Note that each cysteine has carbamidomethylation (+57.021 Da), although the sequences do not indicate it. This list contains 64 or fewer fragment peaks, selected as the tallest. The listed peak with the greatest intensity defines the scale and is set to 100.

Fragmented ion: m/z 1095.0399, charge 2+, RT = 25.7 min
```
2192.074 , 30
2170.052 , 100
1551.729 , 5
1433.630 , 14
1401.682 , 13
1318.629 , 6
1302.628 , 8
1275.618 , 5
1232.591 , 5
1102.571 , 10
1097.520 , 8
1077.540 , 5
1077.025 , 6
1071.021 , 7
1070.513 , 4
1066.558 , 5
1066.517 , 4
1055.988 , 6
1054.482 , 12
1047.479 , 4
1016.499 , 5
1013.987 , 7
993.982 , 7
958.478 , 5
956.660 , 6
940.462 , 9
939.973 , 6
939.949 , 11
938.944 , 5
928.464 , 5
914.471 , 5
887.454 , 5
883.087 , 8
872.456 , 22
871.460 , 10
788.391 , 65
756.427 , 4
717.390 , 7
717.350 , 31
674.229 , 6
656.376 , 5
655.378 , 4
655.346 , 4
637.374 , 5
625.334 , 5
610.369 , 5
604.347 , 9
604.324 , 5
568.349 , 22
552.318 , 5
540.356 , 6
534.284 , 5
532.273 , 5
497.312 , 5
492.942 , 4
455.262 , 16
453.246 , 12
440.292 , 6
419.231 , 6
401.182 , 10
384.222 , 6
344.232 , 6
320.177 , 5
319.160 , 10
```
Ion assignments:
319.160	y3 +DGK
532.273	y5 +NV
717.350	y7 +NA
788.391	y8 +A
887.454	y9 +V
958.478	y10 +A
1318.629	y14
1433.630	y15 +D
938.944	y20++
384.222	b4
455.262	b5 +A
568.349	b6 +L
655.378	b7 +S
756.427	b8 +T
871.460	b9 +D
928.464	b10 +G
1302.628	b14
1401.682	b15 +V
1070.513	y11-NH3
993.982	y21-H2O++
637.374	b7-H2O
Call: IAQAALSTDGSSEAVANANVDGK, confident, 99%
Modifications: none
Monoisotopic mass: 2188.0608 Da
Error: +2.0 ppm
Source protein: Elongation factor Ts (tsf, Q57CX8)
Measured neutral mass: 2188.065 Da

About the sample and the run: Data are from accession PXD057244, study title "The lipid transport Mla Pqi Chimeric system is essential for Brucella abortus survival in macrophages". Material from Brucella abortus was analysed. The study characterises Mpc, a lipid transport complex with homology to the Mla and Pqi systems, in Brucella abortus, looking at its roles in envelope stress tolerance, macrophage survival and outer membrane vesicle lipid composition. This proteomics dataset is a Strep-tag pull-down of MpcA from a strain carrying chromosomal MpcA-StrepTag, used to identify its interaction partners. Conditions of this sample: material: cell lysate; extract: Strep-tag affinity pull-down of MpcA (MagStrep XT beads). Proteolytic enzyme: trypsin. Instrument | timsTOF Pro.